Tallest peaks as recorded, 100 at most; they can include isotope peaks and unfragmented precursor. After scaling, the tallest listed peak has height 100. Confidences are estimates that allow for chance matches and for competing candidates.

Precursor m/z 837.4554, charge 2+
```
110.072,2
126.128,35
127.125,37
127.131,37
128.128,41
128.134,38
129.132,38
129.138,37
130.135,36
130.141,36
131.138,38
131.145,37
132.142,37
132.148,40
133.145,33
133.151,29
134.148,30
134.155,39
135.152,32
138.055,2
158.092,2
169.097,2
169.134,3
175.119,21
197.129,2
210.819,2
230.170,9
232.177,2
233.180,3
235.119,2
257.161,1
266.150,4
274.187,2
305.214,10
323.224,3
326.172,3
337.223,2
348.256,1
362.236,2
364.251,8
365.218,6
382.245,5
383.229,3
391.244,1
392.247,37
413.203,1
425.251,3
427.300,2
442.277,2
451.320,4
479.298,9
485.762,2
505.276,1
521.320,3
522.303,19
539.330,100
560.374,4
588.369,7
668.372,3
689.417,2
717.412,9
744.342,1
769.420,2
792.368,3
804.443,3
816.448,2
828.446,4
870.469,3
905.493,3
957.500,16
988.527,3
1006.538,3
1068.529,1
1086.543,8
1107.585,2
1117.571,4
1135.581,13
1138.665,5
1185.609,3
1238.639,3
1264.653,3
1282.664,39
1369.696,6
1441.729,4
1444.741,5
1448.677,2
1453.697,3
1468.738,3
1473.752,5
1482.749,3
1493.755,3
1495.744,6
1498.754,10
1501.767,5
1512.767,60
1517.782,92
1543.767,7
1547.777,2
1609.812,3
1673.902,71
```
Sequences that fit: {"[TMTpro]-SPVESTTEPPAVR": "secure"}
Molecular formula: C66[13C]7H121N17[15N]2O25 | Theoretical neutral mass: 1672.8957 Da | Matched intensity: 79% | Bonds covered: 11 of 12 | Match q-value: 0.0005 | Species: Homo sapiens | Order not fixed by the main ion series: P10-A11
Peak labels:
539.330: y5
1673.902: p
128.128: tag reporter
132.148: tag reporter
1282.664: y12
134.155: tag reporter
131.138: tag reporter
129.132: tag reporter
128.134: tag reporter
127.125: tag reporter
131.145: tag reporter
127.131: tag reporter
132.142: tag reporter
392.247: b1
129.138: tag reporter
130.141: tag reporter
130.135: tag reporter
126.128: tag reporter
133.145: tag reporter
135.152: tag reporter
134.148: tag reporter
133.151: tag reporter
175.119: y1
522.303: y5-NH3
957.500: y9
1135.581: b8
305.214: tag ion
717.412: b4
364.251: a1
1086.543: y10
588.369: b3
365.218: PPAV internal
1117.571: b8-H2O
266.150: PPA internal
828.446: p-H2O++
560.374: a3
988.527: b7-H2O
425.251: y4-NH3
1006.538: b7
326.172: PVE internal
1264.653: y12-H2O
169.134: PV-CO internal
870.469: y8
1185.609: y11
804.443: b5
905.493: b6
668.372: y6
769.420: y7
158.092: y1-NH3
1107.585: a8
442.277: y4
197.129: PV internal
689.417: a4
169.097: PA internal
274.187: y2
257.161: y2-NH3
413.203: PVES internal
1068.529: y10-H2O

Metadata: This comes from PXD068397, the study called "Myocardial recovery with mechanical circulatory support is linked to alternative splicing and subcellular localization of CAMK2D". This one is from Homo sapiens. Proteins were cut into peptides with trypsin. Spectrometer: Q Exactive HF-X. The software merged each recognised isotope cluster into one peak at charge 1.